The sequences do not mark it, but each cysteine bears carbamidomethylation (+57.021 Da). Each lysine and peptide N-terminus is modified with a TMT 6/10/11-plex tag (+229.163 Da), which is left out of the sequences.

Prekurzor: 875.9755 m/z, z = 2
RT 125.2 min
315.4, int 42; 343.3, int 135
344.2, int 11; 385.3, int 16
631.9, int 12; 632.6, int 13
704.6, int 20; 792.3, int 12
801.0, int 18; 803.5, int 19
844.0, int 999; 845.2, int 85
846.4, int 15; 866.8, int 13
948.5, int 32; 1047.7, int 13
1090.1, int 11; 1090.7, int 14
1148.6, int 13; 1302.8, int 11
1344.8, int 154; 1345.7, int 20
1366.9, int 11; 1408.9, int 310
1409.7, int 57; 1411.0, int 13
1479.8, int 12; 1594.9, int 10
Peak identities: y12 (1408.9), b1 (343.3), y12+i (1409.7), a1 (315.4), y8 (948.5), b8 (1090.7), b11 (1479.8), b10 (1366.9)
Match: IPYTVGVMM[Oxidation]ELPR
Confidence: 85%
Next best: IPYTVGVM[Oxidation]MELPR 15%
Localization is not certain.
Modifications: oxidation on M9
Elemental formula: C76[13C]4H132N17[15N]O21S2
Calculated mass: 1749.9360 Da
Mass error: +0.2 ppm
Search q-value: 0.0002
Neutral mass: 1749.936 Da

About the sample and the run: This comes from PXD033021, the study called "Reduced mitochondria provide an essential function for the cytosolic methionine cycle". Taxonomy: Paratrimastix pyriformis. enzyme=trypsin. Acquisition details: instrument Orbitrap Fusion, fragmentation CID. Fragment m/z values are accurate only to about 0.5.